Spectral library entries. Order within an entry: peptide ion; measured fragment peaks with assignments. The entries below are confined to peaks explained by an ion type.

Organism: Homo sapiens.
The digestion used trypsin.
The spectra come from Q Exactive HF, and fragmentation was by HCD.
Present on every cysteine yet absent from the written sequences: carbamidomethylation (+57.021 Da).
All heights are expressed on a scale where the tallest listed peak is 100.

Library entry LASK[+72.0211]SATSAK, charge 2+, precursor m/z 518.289
244.166 72 a3
477.268 24 y5
564.301 93 y6
764.424 24 y7
851.449 100 y8
922.487 52 y9
Confidence: 0.90

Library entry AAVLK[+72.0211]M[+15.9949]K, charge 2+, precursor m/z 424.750
230.151 18 y2-CH4SO
242.151 37 b3
276.137 10 y2-H2O
294.149 53 y2
353.713 17 y5^2
413.278 14 internal VLK[+72.0211]
430.267 60 y3-CH4SO
494.267 95 y3
543.350 66 y4-CH4SO
607.347 100 y4
642.419 46 y5-CH4SO
706.414 36 y5
Confidence: 0.90

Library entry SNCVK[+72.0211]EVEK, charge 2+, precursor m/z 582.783
202.083 49 b2
276.155 23 y2
362.116 17 b3
375.226 24 y3
429.232 29 internal VK[+72.0211]E
460.224 18 internal CVK[+72.0211]
504.265 24 y4
704.381 100 y5
803.458 31 y6
963.475 38 y7
Confidence: 0.90

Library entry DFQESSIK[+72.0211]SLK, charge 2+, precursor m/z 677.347
235.108 100 a2
263.102 31 b2
347.228 23 y3
537.299 36 y9-H2O^2
547.344 28 y4
834.492 65 y7
963.527 59 y8
Confidence: 0.90

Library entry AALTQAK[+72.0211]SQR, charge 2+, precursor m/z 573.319
215.139 19 internal LT
230.113 13 internal TQ
256.165 13 b3
301.153 12 internal TQA
339.203 17 b4-H2O
390.210 49 y3
493.270 13 y8-H2O^2
590.326 36 y4
661.366 100 y5
772.396 15 y6-NH3
789.421 91 y6
890.472 100 y7
Confidence: 0.90